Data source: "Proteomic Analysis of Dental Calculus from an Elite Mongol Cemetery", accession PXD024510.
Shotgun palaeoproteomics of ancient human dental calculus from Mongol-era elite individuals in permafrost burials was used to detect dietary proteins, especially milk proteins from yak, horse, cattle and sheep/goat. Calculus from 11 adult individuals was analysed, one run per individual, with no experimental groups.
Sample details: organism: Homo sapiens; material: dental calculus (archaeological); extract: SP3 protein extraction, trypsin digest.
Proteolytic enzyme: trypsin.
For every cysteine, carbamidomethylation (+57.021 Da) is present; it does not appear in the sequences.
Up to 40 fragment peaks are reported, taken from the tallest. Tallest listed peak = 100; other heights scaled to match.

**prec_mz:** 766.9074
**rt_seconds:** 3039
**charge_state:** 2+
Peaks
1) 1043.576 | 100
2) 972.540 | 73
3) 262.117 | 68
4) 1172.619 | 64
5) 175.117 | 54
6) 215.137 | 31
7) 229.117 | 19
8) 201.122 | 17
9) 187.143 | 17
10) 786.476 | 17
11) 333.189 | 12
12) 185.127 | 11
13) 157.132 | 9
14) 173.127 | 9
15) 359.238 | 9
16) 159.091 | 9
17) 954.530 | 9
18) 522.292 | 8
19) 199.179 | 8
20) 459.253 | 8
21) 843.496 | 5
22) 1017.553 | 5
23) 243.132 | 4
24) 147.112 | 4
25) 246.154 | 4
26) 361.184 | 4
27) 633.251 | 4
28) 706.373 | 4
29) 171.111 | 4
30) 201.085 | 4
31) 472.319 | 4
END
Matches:
* GGFVEAEGGGTVILAR - very strong, 99%
Mass error: +0.5 ppm
Intensity explained: 83%
Cleavages seen: 10 of 15
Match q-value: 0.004
Precursor neutral mass: 1531.800 Da
Residues the ladder does not order: G1-F3, G9-V12
Assigned peaks: 157.13 int(LA-CO), 173.13 int(TV-CO), 175.12 y1, 185.13 int(LA), 201.09 int(EA), 201.12 int(TV), 229.12 int(VE), 246.15 y2, 262.12 b3, 333.19 a4, 359.24 y3, 361.18 b4, 472.32 y4, 522.29 y11(2+), 786.48 y8, 843.50 y9, 954.53 y10-H2O, 972.54 y10, 1043.58 y11, 1172.62 y12